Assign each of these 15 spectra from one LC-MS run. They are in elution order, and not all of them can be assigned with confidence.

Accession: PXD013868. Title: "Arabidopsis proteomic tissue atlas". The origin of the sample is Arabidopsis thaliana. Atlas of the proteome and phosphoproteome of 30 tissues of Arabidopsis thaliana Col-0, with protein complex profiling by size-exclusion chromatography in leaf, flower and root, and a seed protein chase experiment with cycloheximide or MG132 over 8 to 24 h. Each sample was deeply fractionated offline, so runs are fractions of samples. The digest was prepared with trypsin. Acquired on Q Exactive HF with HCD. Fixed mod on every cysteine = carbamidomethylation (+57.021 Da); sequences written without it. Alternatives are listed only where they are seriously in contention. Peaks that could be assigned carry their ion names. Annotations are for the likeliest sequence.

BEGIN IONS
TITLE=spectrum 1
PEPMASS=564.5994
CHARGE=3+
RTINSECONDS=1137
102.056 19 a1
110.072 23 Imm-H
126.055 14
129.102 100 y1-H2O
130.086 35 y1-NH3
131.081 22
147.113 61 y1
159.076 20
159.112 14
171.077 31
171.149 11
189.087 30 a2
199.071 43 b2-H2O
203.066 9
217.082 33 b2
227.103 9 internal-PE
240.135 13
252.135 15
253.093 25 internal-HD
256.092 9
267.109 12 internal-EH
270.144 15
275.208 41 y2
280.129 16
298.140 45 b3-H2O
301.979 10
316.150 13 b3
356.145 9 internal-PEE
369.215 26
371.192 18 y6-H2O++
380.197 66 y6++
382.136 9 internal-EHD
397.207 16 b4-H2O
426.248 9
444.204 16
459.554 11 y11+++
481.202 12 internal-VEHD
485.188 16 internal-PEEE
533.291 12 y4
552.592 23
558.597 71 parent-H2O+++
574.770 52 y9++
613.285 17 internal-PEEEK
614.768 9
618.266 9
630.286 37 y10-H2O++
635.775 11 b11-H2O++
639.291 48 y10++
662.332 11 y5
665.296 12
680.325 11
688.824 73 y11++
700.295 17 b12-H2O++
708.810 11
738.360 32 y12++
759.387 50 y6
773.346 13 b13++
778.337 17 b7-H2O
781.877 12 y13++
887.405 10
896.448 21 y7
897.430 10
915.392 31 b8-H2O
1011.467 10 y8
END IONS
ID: ESVVEHDHPEEEKK - 0.99
Theoretical neutral mass: 1690.7798 Da
Source protein: Dehydrin COR47 (COR47, P31168)
Residues whose order the peaks leave open: none

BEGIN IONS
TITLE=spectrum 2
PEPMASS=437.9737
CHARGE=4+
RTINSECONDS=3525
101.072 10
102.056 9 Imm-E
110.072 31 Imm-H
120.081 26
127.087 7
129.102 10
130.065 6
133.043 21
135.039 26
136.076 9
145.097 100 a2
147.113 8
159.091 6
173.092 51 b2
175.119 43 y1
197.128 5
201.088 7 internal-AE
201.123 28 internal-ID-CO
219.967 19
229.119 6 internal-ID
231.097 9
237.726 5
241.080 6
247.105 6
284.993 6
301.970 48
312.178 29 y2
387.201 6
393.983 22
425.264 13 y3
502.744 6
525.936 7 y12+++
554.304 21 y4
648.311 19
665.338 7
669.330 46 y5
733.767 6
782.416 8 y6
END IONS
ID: TAEELRHEIDELHR isolated at M+1 - 0.99
Theoretical neutral mass: 1746.8649 Da
Residues whose order the peaks leave open: T1-A2, E3-E8

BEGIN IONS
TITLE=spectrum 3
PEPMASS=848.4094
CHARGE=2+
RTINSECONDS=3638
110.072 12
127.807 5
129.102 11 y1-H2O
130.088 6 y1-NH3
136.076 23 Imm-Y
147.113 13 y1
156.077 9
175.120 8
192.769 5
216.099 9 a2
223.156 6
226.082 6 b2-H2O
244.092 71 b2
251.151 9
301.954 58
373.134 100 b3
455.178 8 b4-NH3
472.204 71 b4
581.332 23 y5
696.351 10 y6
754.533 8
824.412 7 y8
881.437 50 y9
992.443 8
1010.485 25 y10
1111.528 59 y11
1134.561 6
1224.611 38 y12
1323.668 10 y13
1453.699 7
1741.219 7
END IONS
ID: NEEVITEGGAN(+0.98)ASLYK - 0.98
Theoretical neutral mass: 1694.7999 Da
Residues whose order the peaks leave open: N1-E2, G9-A10, A12-Y15

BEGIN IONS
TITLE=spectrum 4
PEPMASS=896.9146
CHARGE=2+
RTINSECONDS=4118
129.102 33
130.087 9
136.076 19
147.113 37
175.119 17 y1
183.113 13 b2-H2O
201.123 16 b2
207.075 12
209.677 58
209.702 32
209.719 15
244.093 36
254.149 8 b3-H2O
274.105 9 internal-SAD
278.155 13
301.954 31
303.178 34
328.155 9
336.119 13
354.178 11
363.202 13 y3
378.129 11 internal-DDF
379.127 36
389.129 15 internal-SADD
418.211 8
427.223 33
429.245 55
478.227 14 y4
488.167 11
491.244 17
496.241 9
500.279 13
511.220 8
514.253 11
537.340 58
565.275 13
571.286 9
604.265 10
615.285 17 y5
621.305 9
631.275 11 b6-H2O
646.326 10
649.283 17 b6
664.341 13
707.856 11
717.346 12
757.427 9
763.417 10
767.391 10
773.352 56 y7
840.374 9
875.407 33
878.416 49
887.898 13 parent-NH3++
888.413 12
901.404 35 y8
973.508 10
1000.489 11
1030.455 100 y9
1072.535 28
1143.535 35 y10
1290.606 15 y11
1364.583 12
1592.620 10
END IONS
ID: LSADDFIEQGTHDTSR isolated at M+1 - 0.99
Theoretical neutral mass: 1790.8071 Da
Residues whose order the peaks leave open: L1-S2, A3-D5, G10-T11, T14-S15

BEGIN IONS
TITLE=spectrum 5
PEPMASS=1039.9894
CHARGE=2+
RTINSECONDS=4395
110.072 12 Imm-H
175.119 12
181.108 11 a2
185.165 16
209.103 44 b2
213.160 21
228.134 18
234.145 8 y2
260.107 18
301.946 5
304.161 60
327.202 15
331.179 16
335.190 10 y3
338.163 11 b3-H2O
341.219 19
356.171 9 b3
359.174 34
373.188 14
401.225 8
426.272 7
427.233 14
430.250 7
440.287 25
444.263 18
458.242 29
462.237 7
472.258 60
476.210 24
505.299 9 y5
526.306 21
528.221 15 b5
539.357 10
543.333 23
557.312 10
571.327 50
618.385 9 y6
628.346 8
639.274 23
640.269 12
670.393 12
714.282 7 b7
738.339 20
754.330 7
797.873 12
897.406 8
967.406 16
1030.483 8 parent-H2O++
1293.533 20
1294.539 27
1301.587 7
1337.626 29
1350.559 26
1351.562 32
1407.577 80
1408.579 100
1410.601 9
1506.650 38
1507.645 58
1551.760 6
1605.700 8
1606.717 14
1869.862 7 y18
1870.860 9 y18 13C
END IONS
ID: HAFGDGESESTLNDLGLTSK isolated at M+1 - 0.85
Theoretical neutral mass: 2076.9600 Da
Residues whose order the peaks leave open: H1-A2, G4-D5, G6-E7, S8-D14, G16-L17, S19-K20

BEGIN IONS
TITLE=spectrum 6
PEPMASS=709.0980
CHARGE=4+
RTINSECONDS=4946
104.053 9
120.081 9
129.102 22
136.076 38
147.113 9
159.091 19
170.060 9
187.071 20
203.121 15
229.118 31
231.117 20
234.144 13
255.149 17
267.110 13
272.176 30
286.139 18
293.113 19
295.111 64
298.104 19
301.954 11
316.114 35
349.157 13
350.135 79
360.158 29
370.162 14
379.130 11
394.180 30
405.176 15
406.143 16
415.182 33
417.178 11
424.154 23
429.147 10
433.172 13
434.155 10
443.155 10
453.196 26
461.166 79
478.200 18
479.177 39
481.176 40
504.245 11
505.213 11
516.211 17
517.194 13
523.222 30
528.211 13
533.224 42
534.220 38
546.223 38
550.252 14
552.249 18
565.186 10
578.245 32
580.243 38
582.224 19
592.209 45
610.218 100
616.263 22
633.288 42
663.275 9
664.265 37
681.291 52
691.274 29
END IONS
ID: unknown

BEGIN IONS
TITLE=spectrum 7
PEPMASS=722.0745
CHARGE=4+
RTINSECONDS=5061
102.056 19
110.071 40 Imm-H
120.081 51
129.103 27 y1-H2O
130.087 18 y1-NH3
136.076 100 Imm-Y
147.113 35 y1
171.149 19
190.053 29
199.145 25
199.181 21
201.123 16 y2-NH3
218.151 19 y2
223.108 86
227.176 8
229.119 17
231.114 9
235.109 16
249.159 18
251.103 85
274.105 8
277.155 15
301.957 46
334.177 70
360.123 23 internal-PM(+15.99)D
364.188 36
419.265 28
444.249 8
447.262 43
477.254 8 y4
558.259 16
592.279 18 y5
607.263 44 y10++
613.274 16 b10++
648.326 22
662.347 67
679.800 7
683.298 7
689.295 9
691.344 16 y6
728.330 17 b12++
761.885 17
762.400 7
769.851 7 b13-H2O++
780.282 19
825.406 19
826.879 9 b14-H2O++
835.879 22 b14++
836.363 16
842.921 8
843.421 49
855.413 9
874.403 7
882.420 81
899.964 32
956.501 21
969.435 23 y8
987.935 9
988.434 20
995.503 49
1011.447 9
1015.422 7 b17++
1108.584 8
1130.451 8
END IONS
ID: HTNAYLDCHLMVTNPM(+15.99)DYVDQMAK isolated at M+2 - 0.90
Theoretical neutral mass: 2882.2496 Da
Residues whose order the peaks leave open: H1-L10, M11-V12, T13-N14, P15-M16, Q21-M22

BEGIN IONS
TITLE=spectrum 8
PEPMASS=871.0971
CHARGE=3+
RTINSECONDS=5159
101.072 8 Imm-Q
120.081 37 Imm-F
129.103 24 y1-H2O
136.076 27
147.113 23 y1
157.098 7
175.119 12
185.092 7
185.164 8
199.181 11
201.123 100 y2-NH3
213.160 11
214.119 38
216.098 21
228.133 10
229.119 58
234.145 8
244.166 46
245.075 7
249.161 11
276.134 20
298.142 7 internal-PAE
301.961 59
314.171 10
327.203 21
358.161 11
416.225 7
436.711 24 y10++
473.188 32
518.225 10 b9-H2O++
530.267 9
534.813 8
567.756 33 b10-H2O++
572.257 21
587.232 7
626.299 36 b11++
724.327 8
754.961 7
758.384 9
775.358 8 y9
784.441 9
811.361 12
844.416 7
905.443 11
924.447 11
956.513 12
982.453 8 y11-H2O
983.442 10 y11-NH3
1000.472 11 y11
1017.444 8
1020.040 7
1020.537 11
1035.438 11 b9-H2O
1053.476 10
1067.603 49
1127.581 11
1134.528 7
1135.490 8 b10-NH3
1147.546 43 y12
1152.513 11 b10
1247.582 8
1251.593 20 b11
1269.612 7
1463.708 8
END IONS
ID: EHEEELQGTVVLVFQPAEEGGGGAK isolated at M+1 - 0.90
Theoretical neutral mass: 2609.2609 Da
Residues whose order the peaks leave open: E1-V10, L12-V13, A17-A24

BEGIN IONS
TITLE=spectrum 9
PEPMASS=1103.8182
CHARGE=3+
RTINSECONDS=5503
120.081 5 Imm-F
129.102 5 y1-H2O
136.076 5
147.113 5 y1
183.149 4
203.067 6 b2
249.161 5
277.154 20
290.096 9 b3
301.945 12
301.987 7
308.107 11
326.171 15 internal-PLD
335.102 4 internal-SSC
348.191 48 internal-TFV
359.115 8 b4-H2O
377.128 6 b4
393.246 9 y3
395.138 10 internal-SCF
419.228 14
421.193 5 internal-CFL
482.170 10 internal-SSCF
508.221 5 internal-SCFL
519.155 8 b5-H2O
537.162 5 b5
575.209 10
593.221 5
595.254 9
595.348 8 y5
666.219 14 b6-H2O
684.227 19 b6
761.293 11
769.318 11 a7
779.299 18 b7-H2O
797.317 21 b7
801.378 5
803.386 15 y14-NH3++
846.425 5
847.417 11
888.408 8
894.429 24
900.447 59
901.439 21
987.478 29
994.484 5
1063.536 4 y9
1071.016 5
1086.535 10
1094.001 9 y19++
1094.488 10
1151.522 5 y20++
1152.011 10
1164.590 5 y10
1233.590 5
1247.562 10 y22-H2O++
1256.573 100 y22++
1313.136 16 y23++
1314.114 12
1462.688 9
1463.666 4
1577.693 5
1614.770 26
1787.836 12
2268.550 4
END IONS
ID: SDSSCFLPLDFENSSQDSQTHTTETTFVK isolated at M+1 - 0.90
Theoretical neutral mass: 3307.4463 Da
Residues whose order the peaks leave open: S1-D2, P8-L9, F11-Q19, H21-E24, F27-V28

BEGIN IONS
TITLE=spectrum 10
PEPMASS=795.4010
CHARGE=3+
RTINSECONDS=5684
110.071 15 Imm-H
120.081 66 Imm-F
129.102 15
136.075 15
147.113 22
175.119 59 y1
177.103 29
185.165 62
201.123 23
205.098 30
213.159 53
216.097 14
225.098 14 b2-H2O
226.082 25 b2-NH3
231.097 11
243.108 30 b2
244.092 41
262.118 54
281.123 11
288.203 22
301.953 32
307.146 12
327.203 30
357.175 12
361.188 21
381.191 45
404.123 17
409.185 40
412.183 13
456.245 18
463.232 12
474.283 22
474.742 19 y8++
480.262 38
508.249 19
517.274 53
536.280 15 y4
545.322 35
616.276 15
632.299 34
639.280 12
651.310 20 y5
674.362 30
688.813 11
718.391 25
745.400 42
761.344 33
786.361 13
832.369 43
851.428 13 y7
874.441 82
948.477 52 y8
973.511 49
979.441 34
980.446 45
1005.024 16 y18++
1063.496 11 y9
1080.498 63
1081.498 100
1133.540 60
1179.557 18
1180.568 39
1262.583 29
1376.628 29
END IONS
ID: QNMPLLVHGEVTDPSIDVFDR isolated at M+2 - 0.90
Theoretical neutral mass: 2381.1685 Da
Source protein: Dihydroorotase, mitochondrial (PYR4, O04904)
Residues whose order the peaks leave open: Q1-N2, P4-T12, S15-I16, V18-D20

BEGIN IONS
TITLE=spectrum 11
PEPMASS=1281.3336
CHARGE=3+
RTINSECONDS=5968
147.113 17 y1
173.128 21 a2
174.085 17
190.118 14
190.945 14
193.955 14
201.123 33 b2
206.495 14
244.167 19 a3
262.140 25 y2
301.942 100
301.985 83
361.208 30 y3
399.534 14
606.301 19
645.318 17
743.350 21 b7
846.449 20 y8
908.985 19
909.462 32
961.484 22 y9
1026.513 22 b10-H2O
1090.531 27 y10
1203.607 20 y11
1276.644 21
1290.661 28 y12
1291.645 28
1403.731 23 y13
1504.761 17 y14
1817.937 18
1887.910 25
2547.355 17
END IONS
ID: SLAQEDVTTVIVDKNPIEAPSQTLSLEDGDTLVVDK isolated at M+2 - 0.80

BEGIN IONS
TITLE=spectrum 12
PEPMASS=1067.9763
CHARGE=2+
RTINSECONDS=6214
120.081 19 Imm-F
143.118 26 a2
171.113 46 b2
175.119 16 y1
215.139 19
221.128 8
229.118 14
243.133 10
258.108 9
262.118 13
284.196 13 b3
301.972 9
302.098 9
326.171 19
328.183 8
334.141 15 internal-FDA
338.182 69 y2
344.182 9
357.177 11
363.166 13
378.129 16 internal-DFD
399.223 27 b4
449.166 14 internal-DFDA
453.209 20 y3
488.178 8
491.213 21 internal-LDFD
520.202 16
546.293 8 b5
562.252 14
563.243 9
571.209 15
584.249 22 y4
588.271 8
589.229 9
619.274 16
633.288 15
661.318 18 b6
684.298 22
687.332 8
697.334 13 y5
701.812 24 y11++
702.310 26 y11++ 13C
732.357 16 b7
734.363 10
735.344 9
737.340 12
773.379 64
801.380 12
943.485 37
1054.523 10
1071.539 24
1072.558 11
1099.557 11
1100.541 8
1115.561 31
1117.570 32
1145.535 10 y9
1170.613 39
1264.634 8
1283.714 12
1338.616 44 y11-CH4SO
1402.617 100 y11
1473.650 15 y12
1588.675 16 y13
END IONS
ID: AVLDFDAPCSTM(+15.99)LLMDYR isolated at M+1 - 0.90
Theoretical neutral mass: 2132.9581 Da
Residues whose order the peaks leave open: A1-V2, P8-C9, S10-L13

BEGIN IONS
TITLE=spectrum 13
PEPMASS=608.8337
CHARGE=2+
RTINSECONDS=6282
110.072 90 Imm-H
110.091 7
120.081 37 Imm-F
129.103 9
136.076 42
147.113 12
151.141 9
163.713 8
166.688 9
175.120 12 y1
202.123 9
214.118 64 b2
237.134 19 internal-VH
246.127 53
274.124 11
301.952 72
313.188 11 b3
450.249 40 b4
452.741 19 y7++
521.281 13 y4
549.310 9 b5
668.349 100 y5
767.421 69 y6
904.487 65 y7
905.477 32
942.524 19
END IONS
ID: (+43.01)-GLVHVFFAQR - 0.80

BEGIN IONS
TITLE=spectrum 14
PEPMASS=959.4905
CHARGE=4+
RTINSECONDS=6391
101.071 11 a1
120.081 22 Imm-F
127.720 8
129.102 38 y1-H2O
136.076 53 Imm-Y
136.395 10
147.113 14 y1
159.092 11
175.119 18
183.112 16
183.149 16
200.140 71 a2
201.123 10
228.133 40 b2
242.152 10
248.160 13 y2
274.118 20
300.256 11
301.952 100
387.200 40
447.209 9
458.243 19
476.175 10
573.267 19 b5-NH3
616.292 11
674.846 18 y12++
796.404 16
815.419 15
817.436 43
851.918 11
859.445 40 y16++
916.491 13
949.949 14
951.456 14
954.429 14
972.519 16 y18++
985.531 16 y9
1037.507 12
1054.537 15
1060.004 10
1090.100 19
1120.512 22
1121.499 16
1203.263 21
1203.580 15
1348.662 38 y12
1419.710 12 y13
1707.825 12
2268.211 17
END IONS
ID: QVTNFSSDLKDGEAYAYLLNALAPEHSTHVALETK isolated at M+2 - 0.55

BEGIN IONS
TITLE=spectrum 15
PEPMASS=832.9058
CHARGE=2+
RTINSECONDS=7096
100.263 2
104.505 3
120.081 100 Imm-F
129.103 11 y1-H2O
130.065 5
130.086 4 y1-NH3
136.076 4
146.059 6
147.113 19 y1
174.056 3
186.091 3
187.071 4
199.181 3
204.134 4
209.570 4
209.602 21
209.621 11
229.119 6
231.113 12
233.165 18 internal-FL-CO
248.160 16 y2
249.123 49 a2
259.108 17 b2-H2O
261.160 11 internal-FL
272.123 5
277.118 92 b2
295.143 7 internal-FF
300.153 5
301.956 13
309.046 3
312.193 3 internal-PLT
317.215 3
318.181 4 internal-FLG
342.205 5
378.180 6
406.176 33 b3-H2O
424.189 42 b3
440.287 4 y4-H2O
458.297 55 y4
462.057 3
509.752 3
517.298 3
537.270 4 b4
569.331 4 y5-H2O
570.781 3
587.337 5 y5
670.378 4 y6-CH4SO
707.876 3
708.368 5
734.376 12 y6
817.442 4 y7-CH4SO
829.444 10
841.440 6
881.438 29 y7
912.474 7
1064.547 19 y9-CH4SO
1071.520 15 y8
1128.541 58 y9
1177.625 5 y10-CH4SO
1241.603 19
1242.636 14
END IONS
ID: EFFLGW(+3.99)FM(+15.99)EPLTK - 0.90
Theoretical neutral mass: 1663.7956 Da
Residues whose order the peaks leave open: E1-F2, P10-L11